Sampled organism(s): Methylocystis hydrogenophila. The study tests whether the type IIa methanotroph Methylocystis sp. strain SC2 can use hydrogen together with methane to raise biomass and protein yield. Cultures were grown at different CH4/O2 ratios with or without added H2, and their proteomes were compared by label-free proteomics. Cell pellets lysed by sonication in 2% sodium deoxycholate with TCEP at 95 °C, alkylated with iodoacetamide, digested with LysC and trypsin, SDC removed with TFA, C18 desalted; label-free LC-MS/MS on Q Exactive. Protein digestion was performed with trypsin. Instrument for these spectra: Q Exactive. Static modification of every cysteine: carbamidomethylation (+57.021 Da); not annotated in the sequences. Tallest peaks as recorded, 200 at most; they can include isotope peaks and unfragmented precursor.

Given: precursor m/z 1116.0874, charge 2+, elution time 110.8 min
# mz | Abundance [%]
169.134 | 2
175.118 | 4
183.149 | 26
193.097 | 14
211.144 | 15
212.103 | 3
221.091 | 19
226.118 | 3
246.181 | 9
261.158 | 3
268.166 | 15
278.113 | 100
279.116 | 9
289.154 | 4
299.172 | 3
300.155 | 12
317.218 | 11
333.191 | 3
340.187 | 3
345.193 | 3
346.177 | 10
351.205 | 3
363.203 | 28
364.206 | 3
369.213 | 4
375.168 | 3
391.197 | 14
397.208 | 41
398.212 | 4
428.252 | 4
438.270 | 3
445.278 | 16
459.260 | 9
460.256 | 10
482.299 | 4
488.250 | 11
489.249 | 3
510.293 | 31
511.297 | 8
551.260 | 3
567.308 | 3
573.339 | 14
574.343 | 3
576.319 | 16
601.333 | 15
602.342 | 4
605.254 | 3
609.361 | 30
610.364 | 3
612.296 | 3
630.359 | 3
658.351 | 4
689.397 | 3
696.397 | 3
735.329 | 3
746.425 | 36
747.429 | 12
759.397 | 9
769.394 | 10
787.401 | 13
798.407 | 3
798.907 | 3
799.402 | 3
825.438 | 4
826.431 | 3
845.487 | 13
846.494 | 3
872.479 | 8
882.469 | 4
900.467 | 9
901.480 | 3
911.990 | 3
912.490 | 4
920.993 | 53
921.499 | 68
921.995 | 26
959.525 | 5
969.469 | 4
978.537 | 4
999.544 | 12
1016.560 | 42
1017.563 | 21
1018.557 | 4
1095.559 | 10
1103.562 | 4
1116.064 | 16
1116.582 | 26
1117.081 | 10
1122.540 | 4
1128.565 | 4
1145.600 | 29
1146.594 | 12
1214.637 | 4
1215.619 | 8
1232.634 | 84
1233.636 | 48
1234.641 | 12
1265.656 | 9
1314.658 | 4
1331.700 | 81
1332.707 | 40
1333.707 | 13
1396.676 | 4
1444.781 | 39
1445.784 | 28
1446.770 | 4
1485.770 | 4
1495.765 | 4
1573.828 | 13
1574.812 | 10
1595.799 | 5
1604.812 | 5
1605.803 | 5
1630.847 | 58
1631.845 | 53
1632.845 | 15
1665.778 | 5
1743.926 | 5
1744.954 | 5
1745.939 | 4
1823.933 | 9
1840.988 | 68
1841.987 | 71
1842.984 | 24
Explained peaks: 278.113 (b3), 1232.634 (y12), 1331.700 (y13), 1841.987 (y18 13C), 1840.988 (y18), 921.499 (y18^2+ 13C), 1630.847 (y16), 920.993 (y18^2+), 1631.845 (y16 13C), 1233.636 (y12 13C), 1016.560 (y10), 397.208 (internal-PIGE), 1332.707 (y13 13C), 1444.781 (y14), 746.425 (y7), 510.293 (internal-PIGEI), 609.361 (internal-PIGEIV), 1145.600 (y11), 363.203 (a4), 1445.784 (y14 13C), 183.149 (internal-LP-CO), 921.995 (y18^2+ 13C2), 1842.984 (y18 13C2), 1017.563 (y10 13C), 221.091 (b2), 576.319 (y5), 445.278 (y4), 211.144 (internal-LP), 1632.845 (y16 13C2), 268.166 (internal-GLP), 601.333 (b6), 573.339 (a6), 391.197 (b4), 193.097 (a2), 1573.828 (y15), 787.401 (b8), 1333.707 (y13 13C2), 845.487 (y8), 747.429 (y7 13C), 1234.641 (y12 13C2), 999.544 (b10), 1146.594 (y11 13C), 300.155 (internal-IGE), 488.250 (b5), 317.218 (y3), 769.394 (b8-H2O), 460.256 (a5), 246.181 (y2), 279.116 (b3 13C), 900.467 (b9), 1823.933 (y18-NH3), 1215.619 (b12), 872.479 (y17^2+), 511.297 (internal-PIGEI 13C), 959.525 (y9), 1743.926 (y17), 1314.658 (y13-NH3), 428.252 (y4-NH3), 1485.770 (b15), 912.490 (y18-NH3^2+), 658.351 (b7), 602.342 (b6 13C), 398.212 (internal-PIGE 13C), 1128.565 (y11-NH3), 882.469 (b9-H2O), 1214.637 (y12-H2O), 610.364 (internal-PIGEIV 13C), 911.990 (y18-H2O^2+), 630.359 (a7), 364.206 (a4 13C), 846.494 (y8 13C), 299.172 (internal-QAV), 689.397 (y6), 574.343 (a6 13C), 489.249 (b5 13C)
Likeliest peptide: GYGLPIGEIVSEGNVGLMQAVK (99%)
Formula: C99H163N25O31S | Monoisotopic mass: 2230.1668 Da | Mass error: -2.9 ppm | Intensity explained: 86% | Bonds covered: 19 of 21 | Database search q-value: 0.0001 | Neutral mass: 2230.160 Da